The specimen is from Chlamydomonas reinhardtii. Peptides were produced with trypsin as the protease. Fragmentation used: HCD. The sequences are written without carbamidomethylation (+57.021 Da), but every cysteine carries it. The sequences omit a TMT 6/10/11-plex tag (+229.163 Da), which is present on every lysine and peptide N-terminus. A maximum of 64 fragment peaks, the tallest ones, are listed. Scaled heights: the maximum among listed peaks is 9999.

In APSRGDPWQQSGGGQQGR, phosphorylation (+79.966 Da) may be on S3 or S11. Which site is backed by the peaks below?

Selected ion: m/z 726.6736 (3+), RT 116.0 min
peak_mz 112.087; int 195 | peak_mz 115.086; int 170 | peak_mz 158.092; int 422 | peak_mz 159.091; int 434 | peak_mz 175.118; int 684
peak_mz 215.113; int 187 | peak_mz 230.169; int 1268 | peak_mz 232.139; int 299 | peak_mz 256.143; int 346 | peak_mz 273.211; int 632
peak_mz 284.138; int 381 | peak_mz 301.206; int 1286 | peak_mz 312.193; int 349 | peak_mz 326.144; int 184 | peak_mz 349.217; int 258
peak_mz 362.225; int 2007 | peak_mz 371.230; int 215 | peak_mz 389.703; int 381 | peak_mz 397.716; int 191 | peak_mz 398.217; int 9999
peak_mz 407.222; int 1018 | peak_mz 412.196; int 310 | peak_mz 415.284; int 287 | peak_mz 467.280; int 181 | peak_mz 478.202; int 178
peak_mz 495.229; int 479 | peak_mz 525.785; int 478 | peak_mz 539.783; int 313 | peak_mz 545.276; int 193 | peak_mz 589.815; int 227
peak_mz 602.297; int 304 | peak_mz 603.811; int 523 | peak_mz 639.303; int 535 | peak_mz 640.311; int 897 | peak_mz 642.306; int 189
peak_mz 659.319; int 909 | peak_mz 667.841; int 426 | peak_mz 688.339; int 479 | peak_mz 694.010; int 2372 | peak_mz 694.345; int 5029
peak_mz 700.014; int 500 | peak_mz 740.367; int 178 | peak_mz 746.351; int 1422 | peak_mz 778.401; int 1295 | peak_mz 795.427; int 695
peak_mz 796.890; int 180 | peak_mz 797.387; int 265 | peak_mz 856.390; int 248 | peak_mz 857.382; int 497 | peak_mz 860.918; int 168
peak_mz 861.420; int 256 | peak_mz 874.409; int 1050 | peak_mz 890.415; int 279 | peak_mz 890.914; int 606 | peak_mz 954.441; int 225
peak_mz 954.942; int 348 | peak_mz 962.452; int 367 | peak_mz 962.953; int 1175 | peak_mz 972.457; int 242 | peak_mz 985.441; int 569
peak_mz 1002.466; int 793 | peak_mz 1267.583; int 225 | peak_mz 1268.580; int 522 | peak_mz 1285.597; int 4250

y8 at 746.351, y9 at 874.409 and y12 at 1285.597 can be explained by S3 but not by S11. The modification lies on S3, hence APS(ph)RGDPWQQSGGGQQGR.

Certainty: almost certain, 99%
Fragment annotation: Imm-R-NH3 = 112.087, y1-NH3 = 158.092, Imm-W = 159.091, y1 = 175.118, y2-NH3 = 215.113, whole tag = 230.169, y2 = 232.139, internal PW-CO = 256.143, a1 = 273.211, internal PW = 284.138, b1 = 301.206, b4-H3PO4++ = 312.193, b6-H3PO4++ = 398.217, internal PWQ = 412.196, b3-H3PO4 = 467.280, b8-H3PO4++ = 539.783, y5 = 545.276, y6 = 602.297, b9-H3PO4++ = 603.811, y7 = 659.319, b10-H3PO4++ = 667.841, p-H3PO4+++ = 694.010, p-H3PO4+++ 13C = 694.345, y8 = 746.351, b6-H3PO4 = 795.427, b14-H3PO4++ = 796.890, b14-H3PO4++ 13C = 797.387, y9-H2O = 856.390, y9-NH3 = 857.382, b15-H3PO4++ = 860.918, b15-H3PO4++ 13C = 861.420, y9 = 874.409, y17-H3PO4++ = 890.415, y10-NH3 = 985.441, y10 = 1002.466, y12-H2O = 1267.583, y12-NH3 = 1268.580, y12 = 1285.597